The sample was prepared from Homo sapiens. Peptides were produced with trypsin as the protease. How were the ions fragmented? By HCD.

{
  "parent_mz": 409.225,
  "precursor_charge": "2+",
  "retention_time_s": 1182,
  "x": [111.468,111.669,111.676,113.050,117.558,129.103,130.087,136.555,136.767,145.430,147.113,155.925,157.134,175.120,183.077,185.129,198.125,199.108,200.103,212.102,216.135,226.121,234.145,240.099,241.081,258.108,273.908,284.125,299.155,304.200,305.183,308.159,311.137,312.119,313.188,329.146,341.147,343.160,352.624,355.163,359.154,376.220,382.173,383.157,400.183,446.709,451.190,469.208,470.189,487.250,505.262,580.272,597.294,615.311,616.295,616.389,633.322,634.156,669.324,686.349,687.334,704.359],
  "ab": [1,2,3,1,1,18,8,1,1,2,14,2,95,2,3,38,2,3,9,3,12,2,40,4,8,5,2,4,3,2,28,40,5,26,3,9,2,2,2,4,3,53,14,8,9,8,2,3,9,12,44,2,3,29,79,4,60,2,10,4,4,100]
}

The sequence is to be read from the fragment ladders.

The precursor appears at m/z 409.225 with charge 2+; its neutral mass is 816.435 Da.

Here is the y series, read from the C-terminus and starting from water plus a proton (19.018):
y1 147.113: +128.095 = K
y2 234.145: +87.032 = S
y3 305.183: +71.038 = A
y4 376.220: +71.037 = A
y5 505.262: +129.042 = E
y6 633.322: +128.060 = Q
y7 704.359: +71.037 = A
Last y -> MH+ (whole peptide): 113.08 = L/I

b series from the N-terminal end, starting value H+ (1.007):
b2 185.129: +184.122 = maybe A + L/I; order not shown
b3 313.188: +128.059 = Q

matched_peptide = LAQEAASK; calculated_mass = 816.434 Da. The mass differences alone cannot distinguish L from I.

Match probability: 0.99
Interpreted peaks: y1 (147.113), y2 (234.145), y3 (305.183), y4 (376.220), y5 (505.262), y6 (633.322), y7 (704.359), b2 (185.129), b3 (313.188), y1-H2O (129.103), y1-NH3 (130.087), y2-H2O (216.135), y5-H2O (487.250), y6-H2O (615.311), y6-NH3 (616.295), y6-H2O 2+ (308.159), y7-H2O (686.349), y7-NH3 (687.334), a2 (157.134), int. AQ (200.103), int. QE-H2O (240.099), int. QE (258.108), int. AQE-H2O (311.137), int. AQE (329.146), int. EAAS (359.154), int. AQEA (400.183)